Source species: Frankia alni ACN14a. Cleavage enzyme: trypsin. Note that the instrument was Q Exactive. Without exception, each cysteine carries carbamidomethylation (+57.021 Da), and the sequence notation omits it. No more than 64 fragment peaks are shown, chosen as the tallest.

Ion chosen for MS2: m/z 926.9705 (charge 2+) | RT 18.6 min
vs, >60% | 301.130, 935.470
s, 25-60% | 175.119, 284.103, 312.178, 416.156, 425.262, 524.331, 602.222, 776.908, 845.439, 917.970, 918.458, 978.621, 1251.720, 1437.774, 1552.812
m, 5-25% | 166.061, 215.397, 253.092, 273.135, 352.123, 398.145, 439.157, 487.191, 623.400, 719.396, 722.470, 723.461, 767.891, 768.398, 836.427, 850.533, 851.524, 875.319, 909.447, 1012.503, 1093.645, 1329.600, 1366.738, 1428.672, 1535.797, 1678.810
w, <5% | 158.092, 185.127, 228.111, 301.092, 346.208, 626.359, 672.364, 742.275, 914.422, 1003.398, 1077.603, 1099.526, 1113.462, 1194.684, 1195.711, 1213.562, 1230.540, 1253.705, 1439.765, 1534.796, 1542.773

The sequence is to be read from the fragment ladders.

The precursor ion (m/z 926.9705, charge 2+) has a neutral mass of 1851.926 Da.

y series read C-terminus first; origin at water plus a proton (19.018):
y1 175.119: +156.101 = R
y2 312.178: +137.059 = H
y3 425.262: +113.084 = L/I
y4 524.331: +99.069 = V
y5 623.400: +99.069 = V
y6 722.470: +99.070 = V
y7 850.533: +128.063 = Q
y8 978.621: +128.088 = K
y9 1093.645: +115.024 = D
y10 1194.684: +101.039 = T
y11 1251.720: +57.036 = G
y12 1366.738: +115.018 = D
y13 1437.774: +71.036 = A
y14 1552.812: +115.038 = D
Delta (MH+ - last y): 300.12 = a gap, perhaps H + Y, or N + W

b ions read from the N-terminal end; the starting point is a proton (1.007):
b2 301.130: +300.123 = a gap, perhaps H + Y, or N + W
b3 416.156: +115.026 = D
b4 487.191: +71.035 = A
b5 602.222: +115.031 = D
b? 875.319: +273.097 = a gap, perhaps C(+57.02) + L/I, or S + W
b? 1003.398: +128.079 = K
b? 1230.540: +227.142 = a gap, perhaps A + R, or L/I + N, or Q + V
b? 1329.600: +99.060 = V
b? 1428.672: +99.072 = V
b? 1678.810: +250.138 = a gap, perhaps H + L/I
Last b ion to whole peptide (MH+, less water): 156.11 = R

These singly charged ions give only part of the sequence: (300.123 Da)DADGTDKQVVVLHR. L = Leu or Ile.

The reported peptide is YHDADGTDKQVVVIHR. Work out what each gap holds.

- YH: calculated 300.122, observed 300.123
The whole peptide comes to 1851.923 Da, against 1851.926 measured.

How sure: confident
Annotated peaks: y1-NH3 = 158.092 | y1 = 175.119 | int HD = 253.092 | a2 = 273.135 | b2 = 301.130 | y2 = 312.178 | b3-H2O = 398.145 | b3 = 416.156 | y3 = 425.262 | int HDAD = 439.157 | b4 = 487.191 | y4 = 524.331 | b5 = 602.222 | y5 = 623.400 | y11²⁺ = 626.359 | y13²⁺ = 719.396 | y6 = 722.470 | b7-H2O = 742.275 | y14-H2O²⁺ = 767.891 | y14-NH3²⁺ = 768.398 | y14²⁺ = 776.908 | y15-H2O²⁺ = 836.427 | y15²⁺ = 845.439 | y7 = 850.533 | b8 = 875.319 | precursor-H2O²⁺ = 917.970 | precursor-NH3²⁺ = 918.458 | y8 = 978.621 | b9 = 1003.398 | y9 = 1093.645 | b10-H2O = 1113.462 | y10 = 1194.684 | b11 = 1230.540 | y11 = 1251.720 | b12 = 1329.600 | y12 = 1366.738 | b13 = 1428.672 | y13 = 1437.774 | y14-H2O = 1534.796 | y14-NH3 = 1535.797 | y14 = 1552.812 | b15 = 1678.810